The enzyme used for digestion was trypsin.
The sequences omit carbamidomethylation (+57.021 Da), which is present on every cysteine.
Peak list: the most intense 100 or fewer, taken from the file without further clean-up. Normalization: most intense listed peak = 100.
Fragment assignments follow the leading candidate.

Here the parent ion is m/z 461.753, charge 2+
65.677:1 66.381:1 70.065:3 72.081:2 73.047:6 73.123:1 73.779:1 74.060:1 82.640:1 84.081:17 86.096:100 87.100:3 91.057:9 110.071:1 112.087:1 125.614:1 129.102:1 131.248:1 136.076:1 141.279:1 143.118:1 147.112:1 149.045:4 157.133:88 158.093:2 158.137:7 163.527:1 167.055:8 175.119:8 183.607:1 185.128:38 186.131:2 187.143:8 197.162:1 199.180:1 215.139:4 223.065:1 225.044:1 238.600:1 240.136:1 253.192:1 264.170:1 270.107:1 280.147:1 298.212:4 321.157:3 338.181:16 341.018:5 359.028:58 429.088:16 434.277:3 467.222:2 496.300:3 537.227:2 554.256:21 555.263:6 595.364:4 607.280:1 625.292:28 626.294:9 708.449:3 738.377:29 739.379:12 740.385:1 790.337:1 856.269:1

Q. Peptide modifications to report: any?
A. No, nothing to report.

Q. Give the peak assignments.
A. imm. L/I 86.10, imm. L/I isotope 87.10, imm. R-NH3 112.09, imm. Y 136.08, a2 157.13, y1-NH3 158.09, a2 isotope 158.14, y1 175.12, b2 185.13, b2 isotope 186.13, b3 298.21, y2-NH3 321.16, y2 338.18, y3 467.22, y4-NH3 537.23, y4 554.26, y4 isotope 555.26, y5-H2O 607.28, y5 625.29, y5 isotope 626.29, y6 738.38, y6 isotope 739.38, y6 2nd isotope 740.39

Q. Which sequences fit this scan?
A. AILASEYR - confident, 99%

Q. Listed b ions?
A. b2 and b3.

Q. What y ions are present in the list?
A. y1, y2, y3, y4, y5 and y6.